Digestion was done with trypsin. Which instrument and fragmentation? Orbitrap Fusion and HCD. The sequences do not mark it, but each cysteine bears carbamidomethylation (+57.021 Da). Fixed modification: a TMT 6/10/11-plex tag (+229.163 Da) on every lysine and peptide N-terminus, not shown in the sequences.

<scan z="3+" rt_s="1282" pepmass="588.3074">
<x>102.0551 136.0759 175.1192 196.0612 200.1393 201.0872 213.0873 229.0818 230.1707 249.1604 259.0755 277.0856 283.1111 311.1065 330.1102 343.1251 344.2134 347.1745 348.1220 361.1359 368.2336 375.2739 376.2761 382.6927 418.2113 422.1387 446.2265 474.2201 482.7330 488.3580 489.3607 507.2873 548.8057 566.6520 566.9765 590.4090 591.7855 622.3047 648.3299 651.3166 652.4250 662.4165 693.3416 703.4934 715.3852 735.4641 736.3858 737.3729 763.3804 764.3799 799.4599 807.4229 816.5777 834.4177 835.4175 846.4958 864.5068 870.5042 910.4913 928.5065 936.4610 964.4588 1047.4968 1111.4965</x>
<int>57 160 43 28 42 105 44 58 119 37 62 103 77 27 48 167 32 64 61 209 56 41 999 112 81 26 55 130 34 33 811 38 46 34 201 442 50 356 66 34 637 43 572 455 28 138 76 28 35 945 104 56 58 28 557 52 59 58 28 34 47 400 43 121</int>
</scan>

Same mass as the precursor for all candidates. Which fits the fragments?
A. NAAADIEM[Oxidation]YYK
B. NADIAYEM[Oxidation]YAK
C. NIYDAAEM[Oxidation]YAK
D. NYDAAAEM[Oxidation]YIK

D, namely NYDAAAEM[Oxidation]YIK. Matches among the b and y ions: 2 for A, 2 for B, 2 for C and 12 for D.

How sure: 99%
Ions assigned: 102.0551 = immonium E, 136.0759 = immonium Y, 201.0872 = internal-AE, 230.1707 = tag ion, 259.0755 = internal-EM[Oxidation]-H2O, 277.0856 = internal-EM[Oxidation], 283.1111 = internal-M[Oxidation]Y-CO, 311.1065 = internal-M[Oxidation]Y, 330.1102 = internal-AEM[Oxidation]-H2O, 344.2134 = b1, 348.1220 = internal-AEM[Oxidation], 376.2761 = y1, 489.3607 = y2, 566.9765 = p-CH4SO+++, 622.3047 = b3, 652.4250 = y3, 693.3416 = b4, 735.4641 = y4-CH4SO, 736.3858 = a5, 764.3799 = b5, 799.4599 = y4, 807.4229 = a6, 835.4175 = b6, 864.5068 = y5-CH4SO, 910.4913 = y5-H2O, 928.5065 = y5, 936.4610 = a7, 964.4588 = b7, 1047.4968 = b8-CH4SO, 1111.4965 = b8